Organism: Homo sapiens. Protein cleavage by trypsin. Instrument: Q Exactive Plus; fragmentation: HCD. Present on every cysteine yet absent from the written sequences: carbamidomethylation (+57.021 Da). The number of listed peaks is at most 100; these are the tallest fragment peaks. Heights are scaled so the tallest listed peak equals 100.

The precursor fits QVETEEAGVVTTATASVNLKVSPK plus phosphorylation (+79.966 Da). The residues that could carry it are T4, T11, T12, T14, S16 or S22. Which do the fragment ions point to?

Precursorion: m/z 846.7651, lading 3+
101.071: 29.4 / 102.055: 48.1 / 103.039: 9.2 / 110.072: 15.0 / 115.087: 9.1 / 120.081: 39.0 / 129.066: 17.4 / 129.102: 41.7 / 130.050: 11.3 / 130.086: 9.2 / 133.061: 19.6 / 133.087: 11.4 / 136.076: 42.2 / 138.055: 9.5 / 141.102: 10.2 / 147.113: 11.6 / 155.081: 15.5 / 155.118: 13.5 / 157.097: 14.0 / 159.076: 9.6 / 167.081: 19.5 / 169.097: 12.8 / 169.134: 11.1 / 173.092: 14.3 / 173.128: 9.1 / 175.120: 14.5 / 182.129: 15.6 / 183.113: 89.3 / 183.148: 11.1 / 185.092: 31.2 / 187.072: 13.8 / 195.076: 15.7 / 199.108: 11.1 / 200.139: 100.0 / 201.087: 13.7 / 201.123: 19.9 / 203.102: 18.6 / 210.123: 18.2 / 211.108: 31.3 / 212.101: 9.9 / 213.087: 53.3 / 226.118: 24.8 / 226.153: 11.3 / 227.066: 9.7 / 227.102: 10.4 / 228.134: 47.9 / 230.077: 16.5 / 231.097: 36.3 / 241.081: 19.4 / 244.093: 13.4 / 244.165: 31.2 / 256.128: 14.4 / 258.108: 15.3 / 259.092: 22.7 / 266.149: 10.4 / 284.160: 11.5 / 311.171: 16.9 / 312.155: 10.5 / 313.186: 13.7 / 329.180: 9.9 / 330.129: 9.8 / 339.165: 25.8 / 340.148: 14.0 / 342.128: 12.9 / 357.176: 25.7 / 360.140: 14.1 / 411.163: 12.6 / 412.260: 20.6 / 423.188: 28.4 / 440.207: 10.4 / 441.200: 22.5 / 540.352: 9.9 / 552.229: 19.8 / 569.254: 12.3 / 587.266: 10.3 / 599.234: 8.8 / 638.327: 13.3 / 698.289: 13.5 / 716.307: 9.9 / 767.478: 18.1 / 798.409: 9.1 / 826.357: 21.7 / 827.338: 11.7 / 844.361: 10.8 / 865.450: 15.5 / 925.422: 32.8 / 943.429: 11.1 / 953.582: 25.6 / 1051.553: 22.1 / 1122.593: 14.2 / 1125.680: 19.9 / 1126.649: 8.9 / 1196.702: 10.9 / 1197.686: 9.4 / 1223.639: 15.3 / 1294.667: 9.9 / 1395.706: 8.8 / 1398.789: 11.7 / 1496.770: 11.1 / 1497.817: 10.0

Modification site S22, peptide QVETEEAGVVTTATASVNLKVS[+79.9663]PK. The modification must be on S22, not on S16, to fit y_3 at 411.163, y_5 at 638.327 and y_7 at 865.450. Placement on S22 fits y_7 at 865.450, y_9 at 1051.553 and y_10 at 1122.593; placement on T14 does not. Localization to S22 is in line with y_7 at 865.450, y_9 at 1051.553 and y_11 at 1223.639; localization to T12 is not.

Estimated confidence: very strong, 99%
Identified fragments: 101.071 = a_1; 102.055 = imm E; 129.066 = int AG; 129.102 = y_1-H2O; 130.086 = y_1-NH3; 147.113 = y_1; 155.081 = int TA-H2O; 157.097 = y_3-H3PO4²⁺; 159.076 = int AS; 173.092 = int TA; 173.128 = int VT-CO; 183.113 = int VT-H2O; 185.092 = int TT-H2O; 200.139 = a_2; 201.087 = int EA; 201.123 = int VT; 203.102 = int TT; 210.123 = b_2-H2O; 211.108 = b_2-NH3; 213.087 = int ET-H2O; 226.153 = y_2-H2O; 228.134 = b_2; 231.097 = int ET; 241.081 = int EE-H2O; 244.165 = y_2; 258.108 = int EAG; 259.092 = int EE; 313.186 = y_3-H3PO4; 329.180 = a_3; 330.129 = int EEA; 339.165 = b_3-H2O; 340.148 = b_3-NH3; 342.128 = int ETE-H2O; 357.176 = b_3; 360.140 = int ETE; 411.163 = y_3; 412.260 = y_4-H3PO4; 441.200 = b_4-NH3; 540.352 = y_5-H3PO4; 569.254 = b_5-H2O; 587.266 = b_5; 638.327 = y_5; 716.307 = b_6; 767.478 = y_7-H3PO4; 826.357 = b_8-H2O; 827.338 = b_8-NH3; 844.361 = b_8; 865.450 = y_7; 925.422 = b_9-H2O; 943.429 = b_9; 953.582 = y_9-H3PO4; 1051.553 = y_9; 1122.593 = y_10; 1196.702 = y_12-H3PO4; 1223.639 = y_11; 1294.667 = y_12; 1395.706 = y_13; 1398.789 = y_14-H3PO4; 1496.770 = y_14